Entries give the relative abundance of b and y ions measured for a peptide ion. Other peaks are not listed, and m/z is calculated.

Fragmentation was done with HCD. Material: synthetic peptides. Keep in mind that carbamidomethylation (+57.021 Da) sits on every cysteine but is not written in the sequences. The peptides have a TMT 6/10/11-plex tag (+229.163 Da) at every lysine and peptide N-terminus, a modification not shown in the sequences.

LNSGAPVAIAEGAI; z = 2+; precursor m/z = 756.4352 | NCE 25
132.1019 = 8 <y(1)>
203.1390 = 8 <y(2)>
260.1605 = 10 <y(3)>
389.2031 = 18 <y(4)>
460.2402 = 23 <y(5)>
573.3243 = 5 <y(6)>
644.3614 = 5 <y(7)>
672.3878 = 69 <b(5)>
840.4825 = 8 <y(9)>
868.5090 = 33 <b(7)>
939.5461 = 100 <b(8)>
1052.6301 = 74 <b(9)>
1123.6672 = 23 <b(10)>
1252.7098 = 8 <b(11)>

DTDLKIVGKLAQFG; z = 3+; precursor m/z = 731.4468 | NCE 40
223.1077 = 6 <y(2)>
345.1971 = 39 <b(1)>
351.1663 = 3 <y(3)>
446.2448 = 9 <b(2)>
516.3105 = 51 <b(5)++>
561.2718 = 100 <b(3)>
572.8525 = 29 <b(6)++>
622.3867 = 17 <b(7)++>
650.8975 = 9 <b(8)++>
674.3558 = 13 <b(4)>
759.9922 = 5 <y(10)++>
816.5343 = 18 <y(11)++>
829.5264 = 9 <b(9)++>
886.0685 = 2 <b(10)++>
892.5453 = 5 <y(6)>
924.5716 = 2 <y(13)++>
949.5668 = 21 <y(7)>
1031.6138 = 9 <b(5)>
1048.6353 = 13 <y(8)>
1144.6978 = 5 <b(6)>
1161.7194 = 9 <y(9)>
1243.7662 = 4 <b(7)>

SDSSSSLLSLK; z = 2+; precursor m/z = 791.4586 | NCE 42
317.2022 = 28 <b(1)>
376.2757 = 91 <y(1)>
432.2292 = 100 <b(2)>
489.3598 = 34 <y(2)>
519.2612 = 18 <b(3)>
576.3918 = 45 <y(3)>
606.2932 = 19 <b(4)>
689.4759 = 21 <y(4)>
693.3253 = 23 <b(5)>
780.3573 = 47 <b(6)>
802.5599 = 6 <y(5)>
889.5920 = 5 <y(6)>
893.4413 = 35 <b(7)>
976.6240 = 4 <y(7)>
1006.5255 = 18 <b(8)>
1093.5575 = 11 <b(9)>
1150.6881 = 5 <y(9)>
1206.6415 = 3 <b(10)>
1265.7150 = 1 <y(10)>